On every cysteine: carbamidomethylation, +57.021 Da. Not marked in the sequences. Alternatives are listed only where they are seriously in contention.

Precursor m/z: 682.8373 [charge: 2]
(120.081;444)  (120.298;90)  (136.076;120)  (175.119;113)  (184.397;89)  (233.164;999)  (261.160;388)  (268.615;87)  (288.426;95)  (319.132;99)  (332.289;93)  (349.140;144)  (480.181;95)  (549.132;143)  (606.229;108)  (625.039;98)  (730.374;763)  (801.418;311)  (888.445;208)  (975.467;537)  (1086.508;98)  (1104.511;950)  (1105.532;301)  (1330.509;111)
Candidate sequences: {"FIESSAPTVEER": "99%"}
Mods: none
Molecular formula: C59H93N15O22
Calculated mass: 1363.6620 Da
Precursor error: -1.4 ppm
Intensity explained: 74%
Cleavages seen: 6 of 11
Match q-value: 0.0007
From protein: Bifunctional inhibitor/plant lipid transfer protein/seed storage helical domain-containing protein (KIW84_042297, A0A9D4XCF9)
Taxon: Pisum sativum
Precursor neutral mass: 1363.660 Da
Interpreted peaks: y1 at 175.119, y6 at 730.374, y7 at 801.418, y8 at 888.445, y9 at 975.467, y10 at 1104.511, b2 at 261.160, y10-H2O at 1086.508, a2 at 233.164, imm F at 120.081

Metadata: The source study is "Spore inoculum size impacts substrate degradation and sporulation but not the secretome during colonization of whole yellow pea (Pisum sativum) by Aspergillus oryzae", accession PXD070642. The study's record names Lathyrus oleraceus and Aspergillus oryzae RIB40. Sample details: material: aqueous extract of colonized pea; time: 7 days; medium: whole yellow pea (solid-state fermentation). Protease for the digest: trypsin. Spectra from Orbitrap Exploris 480.